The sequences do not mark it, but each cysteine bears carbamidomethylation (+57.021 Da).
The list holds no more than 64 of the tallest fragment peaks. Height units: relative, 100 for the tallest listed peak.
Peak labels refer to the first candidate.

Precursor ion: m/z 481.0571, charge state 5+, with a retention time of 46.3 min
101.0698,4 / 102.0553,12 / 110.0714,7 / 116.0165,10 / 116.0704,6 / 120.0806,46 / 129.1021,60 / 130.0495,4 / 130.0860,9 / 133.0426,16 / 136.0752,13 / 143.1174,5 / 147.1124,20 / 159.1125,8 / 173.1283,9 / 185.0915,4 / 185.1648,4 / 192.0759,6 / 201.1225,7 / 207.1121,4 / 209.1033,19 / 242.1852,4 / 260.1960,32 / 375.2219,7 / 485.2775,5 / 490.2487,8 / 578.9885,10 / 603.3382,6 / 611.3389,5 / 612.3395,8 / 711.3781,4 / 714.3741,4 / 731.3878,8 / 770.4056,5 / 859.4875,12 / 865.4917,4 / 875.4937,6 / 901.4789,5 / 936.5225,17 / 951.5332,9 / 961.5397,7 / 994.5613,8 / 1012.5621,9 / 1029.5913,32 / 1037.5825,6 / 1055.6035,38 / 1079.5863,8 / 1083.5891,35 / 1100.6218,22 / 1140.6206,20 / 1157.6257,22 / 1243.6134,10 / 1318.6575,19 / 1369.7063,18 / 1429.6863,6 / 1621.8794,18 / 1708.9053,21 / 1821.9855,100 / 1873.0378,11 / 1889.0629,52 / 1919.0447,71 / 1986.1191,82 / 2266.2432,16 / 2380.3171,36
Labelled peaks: y1 +K = 147.1124; y2 +L = 260.1960; y3 +D = 375.2219; y4 +D = 490.2487; y5 +L = 603.3382; y6 +Q = 731.3878; y7 +K = 859.4875; y9 +GL = 1029.5913; y11 +CE = 1318.6575; b2 +AH = 209.1033; b9 = 936.5225; b10 +F = 1083.5891; b11 +C = 1243.6134; b13 +EG = 1429.6863; y1-18 = 129.1021; y1-17 = 130.0860; y2-18 = 242.1852; y9-17 = 1012.5621; y10-18 = 1140.6206; imm. Q = 101.0698; imm. E = 102.0553; imm. H = 110.0714; imm. F = 120.0806; imm. C(cam) = 133.0426
Best hit: AHGKKVLDSFCEGLKQLDDLK
Confidence: 0.99
Mass error: +0.8 ppm; Matched intensity: 38%; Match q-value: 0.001; Organism: Bos taurus; Residues whose order the peaks leave open: A1-H2, G3-S9

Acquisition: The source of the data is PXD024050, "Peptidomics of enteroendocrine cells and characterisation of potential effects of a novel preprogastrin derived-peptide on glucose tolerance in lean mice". Organism: Mus musculus. FACS-sorted cells or tissue homogenised in 6 M guanidine HCl, 80% acetonitrile precipitation, HLB µElution SPE, reduction and alkylation; nano-flow LC-MS/MS on Q Exactive Plus, data-dependent acquisition, PEAKS identification. These peptides were analyzed without prior protease digestion.